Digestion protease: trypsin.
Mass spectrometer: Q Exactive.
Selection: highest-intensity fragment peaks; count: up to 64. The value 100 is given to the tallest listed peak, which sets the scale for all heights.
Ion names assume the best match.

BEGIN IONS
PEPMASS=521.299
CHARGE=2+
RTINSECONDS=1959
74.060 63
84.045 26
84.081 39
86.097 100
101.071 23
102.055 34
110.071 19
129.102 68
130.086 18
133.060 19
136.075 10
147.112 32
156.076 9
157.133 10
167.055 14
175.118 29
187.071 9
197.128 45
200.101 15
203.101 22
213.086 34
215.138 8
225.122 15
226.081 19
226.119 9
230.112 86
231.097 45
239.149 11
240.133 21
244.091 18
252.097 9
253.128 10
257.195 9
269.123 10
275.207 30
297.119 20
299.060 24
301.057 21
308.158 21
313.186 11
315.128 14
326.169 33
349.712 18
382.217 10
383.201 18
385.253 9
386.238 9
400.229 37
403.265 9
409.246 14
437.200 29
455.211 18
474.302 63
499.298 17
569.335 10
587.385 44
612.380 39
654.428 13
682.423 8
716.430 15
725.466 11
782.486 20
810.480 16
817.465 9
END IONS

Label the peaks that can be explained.
mz,ion
147.112,y1
275.207,y2
403.265,y3
474.302,y4
587.385,y5
716.430,y6
225.122,b2
326.169,b3
455.211,b4
129.102,y1-H2O
130.086,y1-NH3
257.195,y2-H2O
385.253,y3-H2O
386.238,y3-NH3
349.712,y6-H2O++
308.158,b3-H2O
437.200,b4-H2O
84.045,a1
197.128,a2
313.186,int. IAQ
74.060,Imm-T
84.081,Imm-K-NH3
86.097,Imm-L/I
101.071,Imm-Q
102.055,Imm-E

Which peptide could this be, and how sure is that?
[Gln->pyro-Glu]-QLTEIAQKK, 0.99
Probable second peptide in the scan: ENAILVPQR, charge 2, m/z 520.30; its peaks: y1 175.118, b2 244.091, b3 315.128, y3 400.229, y4 499.298, y5 612.380, y6 725.466